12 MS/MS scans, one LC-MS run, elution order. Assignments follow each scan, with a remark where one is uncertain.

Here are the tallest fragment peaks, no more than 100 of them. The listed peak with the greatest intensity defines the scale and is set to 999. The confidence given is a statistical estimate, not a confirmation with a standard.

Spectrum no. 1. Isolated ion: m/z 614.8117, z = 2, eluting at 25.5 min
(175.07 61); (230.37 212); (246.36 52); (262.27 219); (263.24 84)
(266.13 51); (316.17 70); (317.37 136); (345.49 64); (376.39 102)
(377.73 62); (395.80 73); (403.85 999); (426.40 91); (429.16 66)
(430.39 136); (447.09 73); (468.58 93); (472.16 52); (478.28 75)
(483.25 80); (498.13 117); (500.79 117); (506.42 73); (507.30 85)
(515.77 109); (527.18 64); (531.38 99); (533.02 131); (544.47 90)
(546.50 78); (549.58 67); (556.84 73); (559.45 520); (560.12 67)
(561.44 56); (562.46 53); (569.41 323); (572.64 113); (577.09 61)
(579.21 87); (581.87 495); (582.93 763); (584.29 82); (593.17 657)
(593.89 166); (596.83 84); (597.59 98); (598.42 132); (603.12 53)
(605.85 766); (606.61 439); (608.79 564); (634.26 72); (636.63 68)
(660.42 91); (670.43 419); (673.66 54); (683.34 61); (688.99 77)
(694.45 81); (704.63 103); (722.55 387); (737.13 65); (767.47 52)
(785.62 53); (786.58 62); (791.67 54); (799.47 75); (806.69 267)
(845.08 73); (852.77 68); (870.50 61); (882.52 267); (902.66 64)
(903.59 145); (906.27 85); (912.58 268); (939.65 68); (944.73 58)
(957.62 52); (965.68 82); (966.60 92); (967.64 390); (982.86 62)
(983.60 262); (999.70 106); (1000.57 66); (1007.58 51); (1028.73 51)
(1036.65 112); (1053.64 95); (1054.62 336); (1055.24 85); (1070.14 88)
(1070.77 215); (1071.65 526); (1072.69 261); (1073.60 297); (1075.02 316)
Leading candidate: [+229.1629]-SLEYC[+57.0215]TAR
How sure: high, 99%
Other possibilities: none in contention
Mods: a TMT 6/10/11-plex tag on the N-terminus and carbamidomethylation on C5
Formula: C49[13C]4H86N13[15N]O17S
Error: -2.6 ppm
Share of listed intensity explained: 24%
Cleavages seen: 7 of 7
Assignments:
246.36  y2
507.30  y4
670.43  y5
799.47  y6
912.58  y7
317.37  b1
430.39  b2
559.45  b3
722.55  b4
882.52  b5
983.60  b6
1054.62  b7
1036.65  b7-18
531.38  a3
605.85  precursor-18^2

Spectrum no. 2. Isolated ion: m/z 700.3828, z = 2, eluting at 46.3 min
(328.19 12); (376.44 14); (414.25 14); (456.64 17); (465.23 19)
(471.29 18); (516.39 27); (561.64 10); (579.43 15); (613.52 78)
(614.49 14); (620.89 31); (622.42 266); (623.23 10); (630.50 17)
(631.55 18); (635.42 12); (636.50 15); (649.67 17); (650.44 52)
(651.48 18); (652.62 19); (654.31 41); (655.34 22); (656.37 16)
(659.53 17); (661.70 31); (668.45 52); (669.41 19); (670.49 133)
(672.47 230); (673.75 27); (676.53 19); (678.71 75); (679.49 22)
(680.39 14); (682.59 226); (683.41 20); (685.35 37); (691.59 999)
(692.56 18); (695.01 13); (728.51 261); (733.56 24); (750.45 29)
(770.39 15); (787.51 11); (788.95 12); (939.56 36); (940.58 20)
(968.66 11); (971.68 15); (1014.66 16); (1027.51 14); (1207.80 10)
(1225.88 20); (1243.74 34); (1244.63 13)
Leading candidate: [+229.1629]-RLNDFASAVR with a sodium ion in place of a proton (+21.982 Da); the site is not settled
How sure: low, 55%
Other possibilities: something unlisted (low, 45%)
Assignments:
650.44  y6
613.52  b3
750.45  b4
1225.88  b9
733.56  b4-17
691.59  precursor-18^2
614.49  b3+i
651.48  y6+i

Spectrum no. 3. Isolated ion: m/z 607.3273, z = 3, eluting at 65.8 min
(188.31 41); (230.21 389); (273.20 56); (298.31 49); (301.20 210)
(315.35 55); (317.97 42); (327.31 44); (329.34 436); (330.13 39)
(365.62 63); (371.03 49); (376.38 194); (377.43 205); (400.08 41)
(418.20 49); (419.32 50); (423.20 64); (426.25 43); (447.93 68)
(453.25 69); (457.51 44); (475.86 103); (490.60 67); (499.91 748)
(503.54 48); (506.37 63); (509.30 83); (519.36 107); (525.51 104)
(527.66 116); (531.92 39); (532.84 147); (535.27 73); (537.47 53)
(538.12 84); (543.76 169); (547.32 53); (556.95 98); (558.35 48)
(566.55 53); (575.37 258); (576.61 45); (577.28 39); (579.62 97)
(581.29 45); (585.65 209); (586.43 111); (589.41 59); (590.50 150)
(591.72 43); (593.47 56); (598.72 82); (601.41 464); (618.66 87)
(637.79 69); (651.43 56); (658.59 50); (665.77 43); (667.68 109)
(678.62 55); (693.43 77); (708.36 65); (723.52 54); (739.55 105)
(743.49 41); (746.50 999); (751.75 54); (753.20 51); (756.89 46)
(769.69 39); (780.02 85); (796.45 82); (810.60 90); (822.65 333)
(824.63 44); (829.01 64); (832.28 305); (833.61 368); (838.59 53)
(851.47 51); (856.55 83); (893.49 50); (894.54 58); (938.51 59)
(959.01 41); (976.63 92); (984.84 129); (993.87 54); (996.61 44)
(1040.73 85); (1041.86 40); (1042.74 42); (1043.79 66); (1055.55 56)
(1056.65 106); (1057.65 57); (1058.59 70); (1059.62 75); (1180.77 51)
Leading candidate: [+229.1629]-VPVPAETQEVAVSSR and a sodium ion in place of a proton (+21.982 Da), position not fixed by the fragments
How sure: fairly high, 90%
Other possibilities: none in contention
Assignments:
519.36  y5
618.66  y6
499.91  y9^2
746.50  y14^2
329.34  b1
426.25  b2
525.51  b3
693.43  b5
822.65  b6
780.02  b13^2
376.38  y7-18^2
301.20  a1

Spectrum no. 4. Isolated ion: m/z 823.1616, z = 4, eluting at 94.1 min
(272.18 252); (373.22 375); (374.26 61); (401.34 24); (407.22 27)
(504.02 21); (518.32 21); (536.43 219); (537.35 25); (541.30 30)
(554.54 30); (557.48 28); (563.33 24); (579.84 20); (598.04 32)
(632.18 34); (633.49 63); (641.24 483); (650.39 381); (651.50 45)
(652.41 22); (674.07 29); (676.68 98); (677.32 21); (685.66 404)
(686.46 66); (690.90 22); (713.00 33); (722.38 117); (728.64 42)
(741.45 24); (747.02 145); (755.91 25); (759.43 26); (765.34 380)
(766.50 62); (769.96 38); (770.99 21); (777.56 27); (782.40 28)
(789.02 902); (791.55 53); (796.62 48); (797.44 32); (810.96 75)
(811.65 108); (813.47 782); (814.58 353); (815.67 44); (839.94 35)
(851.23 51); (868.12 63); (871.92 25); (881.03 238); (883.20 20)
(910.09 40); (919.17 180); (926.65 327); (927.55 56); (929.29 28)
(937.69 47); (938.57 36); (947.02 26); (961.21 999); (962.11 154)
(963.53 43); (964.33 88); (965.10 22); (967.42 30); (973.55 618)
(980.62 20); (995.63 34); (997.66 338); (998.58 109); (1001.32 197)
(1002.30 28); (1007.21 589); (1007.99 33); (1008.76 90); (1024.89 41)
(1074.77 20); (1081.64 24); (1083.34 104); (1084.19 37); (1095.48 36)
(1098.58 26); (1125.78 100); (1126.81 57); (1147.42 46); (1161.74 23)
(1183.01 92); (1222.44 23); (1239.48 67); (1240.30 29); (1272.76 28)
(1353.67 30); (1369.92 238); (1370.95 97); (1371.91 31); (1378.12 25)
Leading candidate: [+229.1629]-PQRPGFSHENIQGGGEPFQALYNYTPR
How sure: high, 99%
Other possibilities: none in contention
Mods: a TMT 6/10/11-plex tag on the N-terminus
Formula: C145[13C]4H218N41[15N]O43
Error: -2.9 ppm
Share of listed intensity explained: 77%
Cleavages seen: 12 of 26
Assignments:
272.18  y2
373.22  y3
536.43  y4
650.39  y5
813.47  y6
926.65  y7
997.66  y8
1125.78  y9
1272.76  y10
1369.92  y11
685.66  y11^2
747.02  b11^2
868.12  b14^2
961.21  b16^2
641.24  b16^3
1083.34  b18^2
722.38  b18^3
1183.01  b20^2
789.02  b20^3
881.03  b22^3
919.17  b23^3
973.55  b24^3
1007.21  b25^3
518.32  y4-18
765.34  b19^3 or b5
374.26  y3+i
537.35  y4+i
651.50  y5+i
814.58  y6+i
927.55  y7+i
998.58  y8+i
1126.81  y9+i
1370.95  y11+i

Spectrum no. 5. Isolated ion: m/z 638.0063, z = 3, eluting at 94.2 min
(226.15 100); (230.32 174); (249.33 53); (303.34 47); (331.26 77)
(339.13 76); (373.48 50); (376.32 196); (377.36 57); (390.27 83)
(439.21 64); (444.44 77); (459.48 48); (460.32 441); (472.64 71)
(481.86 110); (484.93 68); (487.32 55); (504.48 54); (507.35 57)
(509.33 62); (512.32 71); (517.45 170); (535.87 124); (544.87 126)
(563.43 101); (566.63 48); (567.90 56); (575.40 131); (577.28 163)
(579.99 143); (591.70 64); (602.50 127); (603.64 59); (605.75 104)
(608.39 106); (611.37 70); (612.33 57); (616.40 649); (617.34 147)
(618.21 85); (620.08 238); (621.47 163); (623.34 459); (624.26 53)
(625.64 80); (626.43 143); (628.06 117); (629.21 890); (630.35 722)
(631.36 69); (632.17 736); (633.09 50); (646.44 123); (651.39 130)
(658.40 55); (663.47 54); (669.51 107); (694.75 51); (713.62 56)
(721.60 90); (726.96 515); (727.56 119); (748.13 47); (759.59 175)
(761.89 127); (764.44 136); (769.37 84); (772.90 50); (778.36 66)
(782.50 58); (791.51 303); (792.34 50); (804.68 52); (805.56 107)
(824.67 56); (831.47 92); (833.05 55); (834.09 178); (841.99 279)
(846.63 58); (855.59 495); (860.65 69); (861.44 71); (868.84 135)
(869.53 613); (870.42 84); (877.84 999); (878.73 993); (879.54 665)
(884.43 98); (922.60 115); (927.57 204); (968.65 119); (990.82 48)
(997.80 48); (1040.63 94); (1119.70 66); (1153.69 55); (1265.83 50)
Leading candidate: not identified

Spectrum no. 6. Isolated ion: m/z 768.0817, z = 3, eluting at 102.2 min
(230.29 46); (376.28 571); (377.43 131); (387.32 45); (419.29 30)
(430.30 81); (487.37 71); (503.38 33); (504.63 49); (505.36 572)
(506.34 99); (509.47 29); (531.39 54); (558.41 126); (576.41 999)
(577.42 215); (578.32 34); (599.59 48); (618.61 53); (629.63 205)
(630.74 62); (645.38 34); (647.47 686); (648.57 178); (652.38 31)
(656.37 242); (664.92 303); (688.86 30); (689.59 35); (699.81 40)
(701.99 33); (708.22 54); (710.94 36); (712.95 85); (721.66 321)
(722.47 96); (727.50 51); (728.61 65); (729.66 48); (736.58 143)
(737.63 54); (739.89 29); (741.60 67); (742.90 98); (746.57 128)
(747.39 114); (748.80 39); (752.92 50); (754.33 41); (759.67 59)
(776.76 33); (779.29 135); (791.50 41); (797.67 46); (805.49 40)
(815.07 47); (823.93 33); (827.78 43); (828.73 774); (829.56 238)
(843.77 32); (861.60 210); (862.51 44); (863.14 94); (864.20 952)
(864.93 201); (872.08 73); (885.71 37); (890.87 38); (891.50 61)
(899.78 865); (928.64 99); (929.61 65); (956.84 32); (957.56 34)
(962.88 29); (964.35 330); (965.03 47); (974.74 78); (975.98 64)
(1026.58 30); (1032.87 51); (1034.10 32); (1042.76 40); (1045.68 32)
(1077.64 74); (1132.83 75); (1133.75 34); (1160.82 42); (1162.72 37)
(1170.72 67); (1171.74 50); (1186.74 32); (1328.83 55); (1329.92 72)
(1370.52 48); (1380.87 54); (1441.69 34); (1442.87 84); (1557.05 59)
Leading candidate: [+229.1629]-TVTSFYNQSAIDVAAEK[+229.1629]
How sure: high, 99%
Other possibilities: none in contention
Mods: a TMT 6/10/11-plex tag on the N-terminus and a TMT 6/10/11-plex tag on K17
Formula: C97[13C]8H166N22[15N]2O33
Error: -1.1 ppm
Share of listed intensity explained: 68%
Cleavages seen: 12 of 16
Assignments:
376.28  y1
505.36  y2
576.41  y3
647.47  y4
746.57  y5
861.60  y6
974.74  y7
1045.68  y8
1132.83  y9
430.30  b2
531.39  b3
928.64  b6
1170.72  b8
629.63  b9^2
1328.83  b10
664.92  b10^2
721.66  b11^2
779.29  b12^2
828.73  b13^2
864.20  b14^2
899.78  b15^2
964.35  b16^2
487.37  y2-18
728.61  y5-18
503.38  a3
377.43  y1+i
506.34  y2+i
577.42  y3+i
648.57  y4+i
862.51  y6+i
929.61  b6+i
1133.75  y9+i
1171.74  b8+i

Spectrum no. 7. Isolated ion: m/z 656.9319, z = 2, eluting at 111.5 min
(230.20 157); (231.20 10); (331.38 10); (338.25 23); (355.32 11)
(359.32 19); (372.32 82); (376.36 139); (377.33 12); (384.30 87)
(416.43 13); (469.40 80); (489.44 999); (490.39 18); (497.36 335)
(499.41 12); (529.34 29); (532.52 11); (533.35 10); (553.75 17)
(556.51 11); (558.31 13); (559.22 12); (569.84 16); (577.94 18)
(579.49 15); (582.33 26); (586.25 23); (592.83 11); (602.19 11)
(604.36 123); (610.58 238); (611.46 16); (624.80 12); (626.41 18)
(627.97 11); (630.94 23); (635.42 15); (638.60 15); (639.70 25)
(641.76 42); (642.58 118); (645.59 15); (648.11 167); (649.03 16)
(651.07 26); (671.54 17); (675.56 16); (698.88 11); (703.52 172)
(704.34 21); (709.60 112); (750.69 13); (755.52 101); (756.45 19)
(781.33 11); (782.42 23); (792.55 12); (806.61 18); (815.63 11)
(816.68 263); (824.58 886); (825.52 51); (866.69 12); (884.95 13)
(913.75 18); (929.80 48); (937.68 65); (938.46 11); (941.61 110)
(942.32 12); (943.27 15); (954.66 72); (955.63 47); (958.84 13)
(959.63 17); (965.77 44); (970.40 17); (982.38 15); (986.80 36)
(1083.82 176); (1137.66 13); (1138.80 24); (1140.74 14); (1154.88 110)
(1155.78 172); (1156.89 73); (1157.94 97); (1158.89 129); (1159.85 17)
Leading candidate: [+229.1629]-PGIIVDLK[+229.1629]
How sure: high, 99%
Other possibilities: none in contention
Mods: a TMT 6/10/11-plex tag on the N-terminus and a TMT 6/10/11-plex tag on K8
Formula: C56[13C]8H111N11[15N]2O15
Error: -3.0 ppm
Share of listed intensity explained: 62%
Cleavages seen: 7 of 7
Assignments:
376.36  y1
489.44  y2
604.36  y3
703.52  y4
816.68  y5
929.80  y6
986.80  y7
384.30  b2
497.36  b3
610.58  b4
709.60  b5
824.58  b6
937.68  b7
469.40  a3
648.11  precursor-18^2
377.33  y1+i
490.39  y2+i
611.46  b4+i
704.34  y4+i
825.52  b6+i

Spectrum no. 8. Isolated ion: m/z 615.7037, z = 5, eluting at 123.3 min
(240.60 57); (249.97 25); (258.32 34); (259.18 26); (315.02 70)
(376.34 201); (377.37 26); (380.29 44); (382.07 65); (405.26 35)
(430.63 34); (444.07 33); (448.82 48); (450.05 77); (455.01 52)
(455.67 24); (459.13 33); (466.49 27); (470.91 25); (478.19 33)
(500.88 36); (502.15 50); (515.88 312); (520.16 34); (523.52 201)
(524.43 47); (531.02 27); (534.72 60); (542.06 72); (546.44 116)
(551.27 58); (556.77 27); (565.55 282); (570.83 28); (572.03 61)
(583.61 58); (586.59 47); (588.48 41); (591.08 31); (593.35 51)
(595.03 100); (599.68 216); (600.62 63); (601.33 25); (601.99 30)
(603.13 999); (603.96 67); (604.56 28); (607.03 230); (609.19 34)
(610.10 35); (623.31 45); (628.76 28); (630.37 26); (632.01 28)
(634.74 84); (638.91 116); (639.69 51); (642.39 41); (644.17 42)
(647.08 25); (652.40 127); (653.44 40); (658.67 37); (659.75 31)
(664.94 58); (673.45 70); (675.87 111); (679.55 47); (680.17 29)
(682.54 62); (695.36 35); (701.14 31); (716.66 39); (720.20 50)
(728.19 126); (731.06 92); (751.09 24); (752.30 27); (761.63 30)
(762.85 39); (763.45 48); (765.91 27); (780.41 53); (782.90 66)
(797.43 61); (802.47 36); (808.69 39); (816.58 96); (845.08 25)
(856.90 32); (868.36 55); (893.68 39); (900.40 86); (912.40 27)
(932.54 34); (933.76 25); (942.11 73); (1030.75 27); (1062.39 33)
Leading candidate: no peptide assigned

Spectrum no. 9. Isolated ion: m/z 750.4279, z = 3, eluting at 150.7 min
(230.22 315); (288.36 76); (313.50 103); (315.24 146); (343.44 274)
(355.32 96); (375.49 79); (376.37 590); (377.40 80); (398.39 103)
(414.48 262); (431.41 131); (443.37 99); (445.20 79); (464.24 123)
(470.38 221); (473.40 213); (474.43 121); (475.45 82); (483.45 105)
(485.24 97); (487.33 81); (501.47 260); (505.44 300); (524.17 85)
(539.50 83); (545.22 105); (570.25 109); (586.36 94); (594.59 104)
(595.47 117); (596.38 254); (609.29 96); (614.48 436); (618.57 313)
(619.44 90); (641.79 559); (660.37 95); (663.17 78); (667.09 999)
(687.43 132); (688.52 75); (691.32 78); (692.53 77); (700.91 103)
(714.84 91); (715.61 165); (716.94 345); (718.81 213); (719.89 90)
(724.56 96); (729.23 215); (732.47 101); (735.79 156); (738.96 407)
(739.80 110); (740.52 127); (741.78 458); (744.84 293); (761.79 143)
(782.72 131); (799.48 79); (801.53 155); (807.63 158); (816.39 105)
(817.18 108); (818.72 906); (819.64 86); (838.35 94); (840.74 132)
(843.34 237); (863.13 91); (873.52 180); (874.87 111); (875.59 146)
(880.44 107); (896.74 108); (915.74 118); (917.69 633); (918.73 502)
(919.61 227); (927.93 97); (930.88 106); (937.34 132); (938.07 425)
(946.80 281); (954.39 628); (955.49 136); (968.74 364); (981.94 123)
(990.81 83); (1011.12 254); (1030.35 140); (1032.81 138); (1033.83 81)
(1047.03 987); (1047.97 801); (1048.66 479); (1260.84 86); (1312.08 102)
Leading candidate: no peptide assigned

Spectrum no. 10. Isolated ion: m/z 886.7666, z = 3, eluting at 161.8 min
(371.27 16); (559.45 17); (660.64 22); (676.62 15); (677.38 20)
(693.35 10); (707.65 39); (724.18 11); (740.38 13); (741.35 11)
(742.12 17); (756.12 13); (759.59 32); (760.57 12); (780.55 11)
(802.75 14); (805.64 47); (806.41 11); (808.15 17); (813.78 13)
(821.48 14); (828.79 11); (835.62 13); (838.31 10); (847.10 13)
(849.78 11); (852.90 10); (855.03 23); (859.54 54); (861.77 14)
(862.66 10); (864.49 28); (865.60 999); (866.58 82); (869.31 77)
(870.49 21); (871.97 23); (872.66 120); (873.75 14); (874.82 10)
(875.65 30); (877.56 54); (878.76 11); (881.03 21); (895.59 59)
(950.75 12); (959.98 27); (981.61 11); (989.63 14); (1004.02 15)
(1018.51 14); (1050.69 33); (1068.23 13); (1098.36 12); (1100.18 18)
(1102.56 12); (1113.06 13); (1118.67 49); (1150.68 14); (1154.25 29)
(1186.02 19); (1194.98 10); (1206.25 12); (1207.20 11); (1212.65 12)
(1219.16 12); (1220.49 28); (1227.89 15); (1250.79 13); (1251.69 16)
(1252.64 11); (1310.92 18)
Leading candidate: unidentified

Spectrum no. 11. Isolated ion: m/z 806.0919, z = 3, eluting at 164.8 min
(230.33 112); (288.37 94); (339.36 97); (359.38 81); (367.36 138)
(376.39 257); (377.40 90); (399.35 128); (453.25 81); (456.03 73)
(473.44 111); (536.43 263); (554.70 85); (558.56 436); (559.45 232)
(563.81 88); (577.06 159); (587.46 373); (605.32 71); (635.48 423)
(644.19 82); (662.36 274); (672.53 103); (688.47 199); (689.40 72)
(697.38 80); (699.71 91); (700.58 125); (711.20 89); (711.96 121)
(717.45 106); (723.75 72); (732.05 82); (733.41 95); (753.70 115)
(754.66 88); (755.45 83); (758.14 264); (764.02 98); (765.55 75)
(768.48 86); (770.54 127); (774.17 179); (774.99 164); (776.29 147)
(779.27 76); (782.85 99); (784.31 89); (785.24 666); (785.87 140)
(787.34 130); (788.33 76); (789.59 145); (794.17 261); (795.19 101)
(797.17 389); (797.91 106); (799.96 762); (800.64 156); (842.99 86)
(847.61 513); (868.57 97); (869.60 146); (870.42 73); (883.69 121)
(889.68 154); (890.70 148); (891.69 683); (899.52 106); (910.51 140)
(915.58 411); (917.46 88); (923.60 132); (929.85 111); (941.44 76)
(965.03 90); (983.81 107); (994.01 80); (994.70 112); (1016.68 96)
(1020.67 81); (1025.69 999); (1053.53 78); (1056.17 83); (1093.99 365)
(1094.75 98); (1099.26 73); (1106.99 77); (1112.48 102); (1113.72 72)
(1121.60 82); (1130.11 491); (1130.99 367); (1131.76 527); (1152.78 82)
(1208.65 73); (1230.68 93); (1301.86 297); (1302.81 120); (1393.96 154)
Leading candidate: [+229.1629]-HGYPLILYDVFPDVC[+57.0215]K[+229.1629] with a sodium ion in place of a proton (+21.982 Da) (unlocalised)
How sure: fairly high, 90%
Other possibilities: none in contention
Assignments:
376.39  y1
536.43  y2
635.48  y3
847.61  y5
994.70  y6
1230.68  y8
697.38  y9^2
915.58  y13^2
1025.69  y15^2
367.36  b1
587.46  b3
399.35  b5^2
456.03  b6^2
662.36  b9^2
711.96  b10^2
785.24  b11^2
891.69  b13^2
941.44  b14^2
359.38  y1-17
339.36  a1
377.40  y1+i

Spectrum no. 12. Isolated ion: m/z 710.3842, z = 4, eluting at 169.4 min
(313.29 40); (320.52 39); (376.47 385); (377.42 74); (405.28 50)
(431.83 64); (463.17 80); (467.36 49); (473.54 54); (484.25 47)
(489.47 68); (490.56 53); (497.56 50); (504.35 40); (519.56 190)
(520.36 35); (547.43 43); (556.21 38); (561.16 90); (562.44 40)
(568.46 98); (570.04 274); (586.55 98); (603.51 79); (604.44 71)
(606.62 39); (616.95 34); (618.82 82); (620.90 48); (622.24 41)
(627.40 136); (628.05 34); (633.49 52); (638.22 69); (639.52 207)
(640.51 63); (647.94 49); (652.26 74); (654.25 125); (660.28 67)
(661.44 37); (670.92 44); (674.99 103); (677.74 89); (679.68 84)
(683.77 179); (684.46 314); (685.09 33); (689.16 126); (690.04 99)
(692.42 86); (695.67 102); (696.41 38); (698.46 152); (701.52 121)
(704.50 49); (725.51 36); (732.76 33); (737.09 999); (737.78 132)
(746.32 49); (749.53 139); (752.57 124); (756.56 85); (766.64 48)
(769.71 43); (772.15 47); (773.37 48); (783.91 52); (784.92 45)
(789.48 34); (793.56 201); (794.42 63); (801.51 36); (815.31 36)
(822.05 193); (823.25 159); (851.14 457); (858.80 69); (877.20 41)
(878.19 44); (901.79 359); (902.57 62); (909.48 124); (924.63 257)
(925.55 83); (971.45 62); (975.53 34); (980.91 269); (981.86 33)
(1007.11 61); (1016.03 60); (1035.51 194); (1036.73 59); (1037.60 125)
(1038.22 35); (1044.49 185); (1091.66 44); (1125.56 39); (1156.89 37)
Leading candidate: [+229.1629]-PAVAALGDLTDLPTYEHIQAALSSR
How sure: high, 99%
Other possibilities: none in contention
Mods: a TMT 6/10/11-plex tag on the N-terminus
Formula: C123[13C]4H205N32[15N]O40
Error: -1.7 ppm
Share of listed intensity explained: 33%
Cleavages seen: 9 of 24
Assignments:
737.09  y13^2
793.56  y14^2
851.14  y15^2
901.79  y16^2
677.74  y18^3
1044.49  y19^2
568.46  b4
639.52  b5
752.57  b6
924.63  b8
1037.60  b9
674.99  b12-18^2
640.51  b5+i
925.55  b8+i

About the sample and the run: Organism: Mus musculus. Conditions of this sample: strain: Diversity Outbred; material: heart; mixed in run: 10 mice of ages 6, 12 and 18 months, both sexes. The proteins had been digested by trypsin. The instrument was Orbitrap Fusion, and the fragmentation method was CID. Fragment masses are of low resolution, good to about 0.5 m/z.